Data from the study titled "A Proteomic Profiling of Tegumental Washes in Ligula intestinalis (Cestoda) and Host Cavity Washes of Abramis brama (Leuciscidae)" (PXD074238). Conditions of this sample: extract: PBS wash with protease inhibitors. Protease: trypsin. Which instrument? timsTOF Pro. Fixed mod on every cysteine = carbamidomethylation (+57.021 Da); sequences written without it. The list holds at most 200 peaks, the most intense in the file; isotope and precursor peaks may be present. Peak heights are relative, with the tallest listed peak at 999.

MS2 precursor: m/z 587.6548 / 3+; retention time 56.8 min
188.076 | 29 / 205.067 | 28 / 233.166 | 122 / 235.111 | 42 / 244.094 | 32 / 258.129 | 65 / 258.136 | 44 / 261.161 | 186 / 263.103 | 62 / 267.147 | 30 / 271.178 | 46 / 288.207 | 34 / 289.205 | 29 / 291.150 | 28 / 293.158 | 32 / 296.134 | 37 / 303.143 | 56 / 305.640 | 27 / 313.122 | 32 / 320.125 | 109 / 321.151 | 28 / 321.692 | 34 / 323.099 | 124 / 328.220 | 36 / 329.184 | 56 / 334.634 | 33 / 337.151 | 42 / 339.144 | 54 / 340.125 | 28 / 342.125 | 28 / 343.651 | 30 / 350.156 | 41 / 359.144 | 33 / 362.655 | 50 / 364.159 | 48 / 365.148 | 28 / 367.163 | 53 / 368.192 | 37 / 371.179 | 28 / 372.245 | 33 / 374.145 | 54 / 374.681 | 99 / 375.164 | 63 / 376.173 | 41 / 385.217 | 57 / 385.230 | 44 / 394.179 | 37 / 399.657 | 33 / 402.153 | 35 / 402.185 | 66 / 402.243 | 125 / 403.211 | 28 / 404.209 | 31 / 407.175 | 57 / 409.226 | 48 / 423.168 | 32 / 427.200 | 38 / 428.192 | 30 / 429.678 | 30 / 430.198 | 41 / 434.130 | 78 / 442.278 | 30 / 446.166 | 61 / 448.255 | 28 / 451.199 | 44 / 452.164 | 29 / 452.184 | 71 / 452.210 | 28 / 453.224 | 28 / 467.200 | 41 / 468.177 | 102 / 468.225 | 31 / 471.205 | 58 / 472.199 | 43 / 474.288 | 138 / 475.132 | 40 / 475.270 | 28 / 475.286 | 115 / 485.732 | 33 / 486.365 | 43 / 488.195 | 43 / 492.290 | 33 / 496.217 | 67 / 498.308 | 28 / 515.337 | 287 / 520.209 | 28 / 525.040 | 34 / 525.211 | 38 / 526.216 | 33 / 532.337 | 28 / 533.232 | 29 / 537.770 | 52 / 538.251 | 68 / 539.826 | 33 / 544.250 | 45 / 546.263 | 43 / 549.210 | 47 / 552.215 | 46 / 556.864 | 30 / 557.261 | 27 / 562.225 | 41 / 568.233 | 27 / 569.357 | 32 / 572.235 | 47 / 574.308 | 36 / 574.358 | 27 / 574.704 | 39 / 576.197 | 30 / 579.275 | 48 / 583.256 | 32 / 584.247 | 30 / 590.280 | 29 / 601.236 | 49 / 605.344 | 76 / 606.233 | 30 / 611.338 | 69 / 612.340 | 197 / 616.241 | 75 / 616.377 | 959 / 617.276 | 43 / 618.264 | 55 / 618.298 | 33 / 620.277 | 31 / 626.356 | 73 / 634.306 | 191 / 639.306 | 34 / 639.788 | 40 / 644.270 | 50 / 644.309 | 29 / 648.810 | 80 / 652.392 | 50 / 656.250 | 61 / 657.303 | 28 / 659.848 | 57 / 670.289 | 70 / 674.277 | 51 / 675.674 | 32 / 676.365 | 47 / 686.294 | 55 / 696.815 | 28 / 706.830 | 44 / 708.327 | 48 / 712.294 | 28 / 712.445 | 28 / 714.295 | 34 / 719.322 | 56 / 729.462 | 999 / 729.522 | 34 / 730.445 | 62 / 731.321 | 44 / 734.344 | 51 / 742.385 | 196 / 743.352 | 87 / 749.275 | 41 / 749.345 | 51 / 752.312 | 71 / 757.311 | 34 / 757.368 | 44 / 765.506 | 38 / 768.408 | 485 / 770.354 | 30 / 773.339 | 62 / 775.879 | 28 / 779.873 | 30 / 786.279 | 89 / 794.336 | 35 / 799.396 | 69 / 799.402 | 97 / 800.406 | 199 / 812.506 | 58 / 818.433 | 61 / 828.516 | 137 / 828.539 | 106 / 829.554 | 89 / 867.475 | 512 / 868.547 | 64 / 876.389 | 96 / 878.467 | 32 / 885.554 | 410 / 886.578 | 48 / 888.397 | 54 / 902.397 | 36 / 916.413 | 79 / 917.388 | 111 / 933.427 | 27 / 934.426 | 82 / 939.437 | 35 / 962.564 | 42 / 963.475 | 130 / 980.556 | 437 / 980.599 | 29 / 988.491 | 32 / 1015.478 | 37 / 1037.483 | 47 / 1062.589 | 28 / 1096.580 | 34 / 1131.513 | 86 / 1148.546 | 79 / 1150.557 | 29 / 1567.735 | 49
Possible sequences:
1. FLMQNNQGVLTLNIR 99%
Modified residues: none
Monoisotopic mass: 1759.9403 Da
Share of listed intensity explained: 31%
Bonds covered: 9 of 14
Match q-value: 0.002
Observed mass: 1759.943 Da
Matched peaks:
ion	m/z
a2	233.17
b2	261.16
y2-NH3	271.18
y2	288.21
TLN internal	329.18
y3-NH3	385.22
y3	402.24
MQNN internal	488.20
y4-NH3	498.31
y4	515.34
y11-H2O^2+	612.34
y5	616.38
b5-NH3	617.28
b5	634.31
y12-H2O^2+	676.37
y6-NH3	712.45
y6	729.46
b6-NH3	731.32
y13-NH3^2+	742.39
y7	828.54
b7	876.39
y8	885.55
b8-NH3	916.41
b8	933.43
b9-NH3	1015.48